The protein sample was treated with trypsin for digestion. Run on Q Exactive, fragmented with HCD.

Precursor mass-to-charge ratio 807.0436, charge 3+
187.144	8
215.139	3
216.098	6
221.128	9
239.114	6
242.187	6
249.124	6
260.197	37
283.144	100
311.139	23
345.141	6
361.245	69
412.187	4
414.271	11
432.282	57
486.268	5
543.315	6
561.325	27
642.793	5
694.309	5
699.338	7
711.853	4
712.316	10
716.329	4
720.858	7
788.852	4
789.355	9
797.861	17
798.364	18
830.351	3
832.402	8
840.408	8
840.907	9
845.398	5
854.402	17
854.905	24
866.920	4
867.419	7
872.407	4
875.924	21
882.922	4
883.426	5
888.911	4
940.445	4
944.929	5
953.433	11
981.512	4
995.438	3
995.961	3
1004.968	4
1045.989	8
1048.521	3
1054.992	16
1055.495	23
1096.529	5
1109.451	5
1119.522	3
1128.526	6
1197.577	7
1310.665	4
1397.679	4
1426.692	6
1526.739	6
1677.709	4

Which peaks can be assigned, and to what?
  260.197 y2
  361.245 y3
  432.282 y4
  561.325 y5
  712.316 y6
  981.512 y8
  1096.529 y9
  1197.577 y10
  1310.665 y11
  1526.739 y13
  832.402 y14(2+)
  882.922 y15(2+)
  1054.992 y18(2+)
  1128.526 y19(2+)
  311.139 b2
  412.187 b3
  1109.451 b9
  797.861 b13(2+)
  854.402 b14(2+)
  242.187 y2-18
  414.271 y4-18
  543.315 y5-18
  694.309 y6-18
  995.961 y17-17(2+)
  1045.989 y18-18(2+)
  1119.522 y19-18(2+)
  788.852 b13-18(2+)
  789.355 b13-17(2+)
  845.398 b14-18(2+)
  283.144 a2
  187.144 internal-LT-28
  215.139 internal-LT
  216.098 internal-TN
  221.128 internal-FT-28
  239.114 internal-TH
  249.124 internal-FT
  345.141 internal-TNE
  486.268 internal-LTDR
  798.364 b13(2+) isotope
  854.905 b14(2+) isotope
  883.426 y15(2+) isotope
  1055.495 y18(2+) isotope

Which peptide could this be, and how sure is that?
  YFTNETHTDLTDRLC(triox)EATLK - probable, 90%

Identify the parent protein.
Iron-containing alcohol dehydrogenase (Cthe_0101, A3DBL3, Acetivibrio thermocellus), residues 203 to 222.

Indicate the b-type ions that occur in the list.
b2, b3, b9, b13 and b14.

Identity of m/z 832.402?
What appears at m/z 832.402 is y14(2+), namely the last 14 residues (HTDLTDRLCEATLK), charge 2+.